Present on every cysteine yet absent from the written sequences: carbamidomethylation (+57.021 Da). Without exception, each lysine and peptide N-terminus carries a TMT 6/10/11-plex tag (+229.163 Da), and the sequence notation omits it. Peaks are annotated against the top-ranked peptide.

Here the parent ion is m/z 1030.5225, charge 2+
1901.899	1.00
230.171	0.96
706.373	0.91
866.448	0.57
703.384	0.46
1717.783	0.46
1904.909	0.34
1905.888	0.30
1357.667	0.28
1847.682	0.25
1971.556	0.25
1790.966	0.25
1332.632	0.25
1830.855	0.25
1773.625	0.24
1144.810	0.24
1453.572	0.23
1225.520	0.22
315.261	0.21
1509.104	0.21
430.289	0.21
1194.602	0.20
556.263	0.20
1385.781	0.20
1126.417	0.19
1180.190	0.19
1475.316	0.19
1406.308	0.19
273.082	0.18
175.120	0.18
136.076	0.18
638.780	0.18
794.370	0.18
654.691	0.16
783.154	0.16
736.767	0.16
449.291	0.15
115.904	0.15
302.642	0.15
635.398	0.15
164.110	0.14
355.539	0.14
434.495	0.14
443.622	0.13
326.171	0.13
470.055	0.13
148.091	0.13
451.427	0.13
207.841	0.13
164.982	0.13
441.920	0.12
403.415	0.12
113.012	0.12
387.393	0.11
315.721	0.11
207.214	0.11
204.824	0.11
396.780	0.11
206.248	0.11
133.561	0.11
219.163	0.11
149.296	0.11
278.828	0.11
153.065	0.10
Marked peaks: y1 (175.12); y6 (706.37); y10 (1194.60); y11 (1357.67); y15 (1717.78); b2 (430.29); b5 (703.38); b6 (866.45); a1 (315.26); imm. Y (136.08); cleaved tag (230.17)
Assignment: LSSGEYFP[Oxidation]IDTEITSR (confidence 35%); alternatively other (confidence 65%)

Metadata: Species: Mytilus galloprovincialis. Conditions of this sample: run type: fraction series; material: gills; mixed conditions: control, solvent control (acetone) and TDCPP 10 µg/L at 7 and 28 days; extract: high pH reversed-phase peptide fraction; fraction: fraction 3. Protease for the digest: trypsin. What were the spectra measured on? LTQ Orbitrap Elite.